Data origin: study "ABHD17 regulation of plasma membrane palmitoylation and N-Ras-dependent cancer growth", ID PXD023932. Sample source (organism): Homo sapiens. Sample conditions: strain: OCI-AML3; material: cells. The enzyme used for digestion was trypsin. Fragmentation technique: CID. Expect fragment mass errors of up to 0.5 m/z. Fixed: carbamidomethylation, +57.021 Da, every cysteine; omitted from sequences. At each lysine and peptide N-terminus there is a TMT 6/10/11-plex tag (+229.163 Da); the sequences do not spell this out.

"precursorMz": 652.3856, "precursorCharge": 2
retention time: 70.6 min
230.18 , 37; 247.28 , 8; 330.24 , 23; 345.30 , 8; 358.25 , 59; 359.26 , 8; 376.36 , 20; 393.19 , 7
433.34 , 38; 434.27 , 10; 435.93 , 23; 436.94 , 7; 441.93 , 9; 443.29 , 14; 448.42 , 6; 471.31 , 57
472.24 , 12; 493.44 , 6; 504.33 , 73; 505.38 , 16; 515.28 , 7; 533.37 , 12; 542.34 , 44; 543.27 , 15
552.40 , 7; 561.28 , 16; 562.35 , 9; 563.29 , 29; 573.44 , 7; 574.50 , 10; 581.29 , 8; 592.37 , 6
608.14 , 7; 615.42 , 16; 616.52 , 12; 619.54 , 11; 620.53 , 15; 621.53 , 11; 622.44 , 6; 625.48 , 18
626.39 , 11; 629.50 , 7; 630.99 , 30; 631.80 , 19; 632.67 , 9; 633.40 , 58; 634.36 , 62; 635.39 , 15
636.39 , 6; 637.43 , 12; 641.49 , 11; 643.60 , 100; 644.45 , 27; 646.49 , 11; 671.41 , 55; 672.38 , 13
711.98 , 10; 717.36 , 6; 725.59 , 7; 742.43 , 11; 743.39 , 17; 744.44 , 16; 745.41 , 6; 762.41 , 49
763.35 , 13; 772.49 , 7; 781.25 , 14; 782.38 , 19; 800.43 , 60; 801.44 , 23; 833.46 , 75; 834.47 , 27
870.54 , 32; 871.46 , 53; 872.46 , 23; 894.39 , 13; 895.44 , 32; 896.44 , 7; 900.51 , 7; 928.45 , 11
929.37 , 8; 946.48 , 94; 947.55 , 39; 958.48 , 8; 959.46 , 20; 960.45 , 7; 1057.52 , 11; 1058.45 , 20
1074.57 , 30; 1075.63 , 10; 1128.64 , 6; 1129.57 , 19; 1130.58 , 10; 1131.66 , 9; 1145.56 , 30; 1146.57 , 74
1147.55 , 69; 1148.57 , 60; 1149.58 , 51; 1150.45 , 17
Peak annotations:
mz,ion
376.36,y1 +K
433.34,y2 +G
504.33,y3 +A
633.40,y4 +E
762.41,y5 +E
833.46,y6 +A
946.48,y7 +L
358.25,b1 +Q
471.31,b2 +L
542.34,b3 +A
671.41,b4 +E
800.43,b5 +E
871.46,b6 +A
928.45,b7 +G
782.38,b5-H2O
330.24,a1
443.29,a2
772.49,a5
900.51,a7
643.60,prec-H2O++
434.27,y2 M+1
472.24,b2 M+1
505.38,y3 M+1
543.27,b3 M+1
672.38,b4 M+1
763.35,y5 M+1
801.44,b5 M+1
834.47,y6 M+1
872.46,b6 M+1
929.37,b7 M+1
947.55,y7 M+1
Best match: QLAEEAGK, 0.95
Mods: only the fixed ones; Molecular formula: C51[13C]8H100N12[15N]2O18; Explained intensity: 49%; Source protein: Interferon regulatory factor 8 (IRF8, Q02556)